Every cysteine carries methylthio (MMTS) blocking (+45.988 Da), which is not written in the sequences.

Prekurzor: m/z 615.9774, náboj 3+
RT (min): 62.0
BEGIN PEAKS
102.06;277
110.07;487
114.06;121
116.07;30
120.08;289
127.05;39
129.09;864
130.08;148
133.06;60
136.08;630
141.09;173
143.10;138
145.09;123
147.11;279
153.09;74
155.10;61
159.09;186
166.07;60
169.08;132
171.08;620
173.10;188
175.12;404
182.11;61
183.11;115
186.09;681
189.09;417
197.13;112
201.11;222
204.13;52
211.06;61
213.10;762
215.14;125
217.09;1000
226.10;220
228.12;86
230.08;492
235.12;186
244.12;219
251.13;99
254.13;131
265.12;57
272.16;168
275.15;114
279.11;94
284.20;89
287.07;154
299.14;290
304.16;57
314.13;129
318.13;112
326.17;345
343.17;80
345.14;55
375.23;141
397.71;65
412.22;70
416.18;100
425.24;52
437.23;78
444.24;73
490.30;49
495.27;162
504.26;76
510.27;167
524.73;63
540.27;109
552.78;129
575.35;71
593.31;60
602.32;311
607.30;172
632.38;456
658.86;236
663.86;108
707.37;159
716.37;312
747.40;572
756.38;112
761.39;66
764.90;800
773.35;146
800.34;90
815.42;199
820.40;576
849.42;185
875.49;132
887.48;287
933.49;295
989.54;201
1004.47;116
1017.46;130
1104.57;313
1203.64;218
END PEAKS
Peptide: TDTPDIVDNKDGTVTVR - 0.99
Bond coverage: 13 of 16; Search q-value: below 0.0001; Precursor neutral mass: 1844.910 Da
Assignments: 175.12 -> y1 | 189.09 -> a2 | 217.09 -> b2 | 314.13 -> internal DTP | 318.13 -> b3 | 375.23 -> y3 | 425.24 -> internal PDIV | 495.27 -> y9(2+) | 510.27 -> y14(3+) | 540.27 -> internal PDIVD | 552.78 -> y10(2+) | 575.35 -> y5 | 602.32 -> y11(2+) | 632.38 -> y6 | 658.86 -> y12(2+) | 707.37 -> y13-H2O(2+) | 716.37 -> y13(2+) | 747.40 -> y7 | 756.38 -> y14-NH3(2+) | 764.90 -> y14(2+) | 815.42 -> y15(2+) | 875.49 -> y8 | 989.54 -> y9 | 1104.57 -> y10 | 1203.64 -> y11

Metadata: This one is from Gallus gallus. Recorded for this sample: strain: specific-pathogen-free White Leghorn; material: spleen; time: 4 days post-infection. Protease: trypsin. The instrument used was Q Exactive.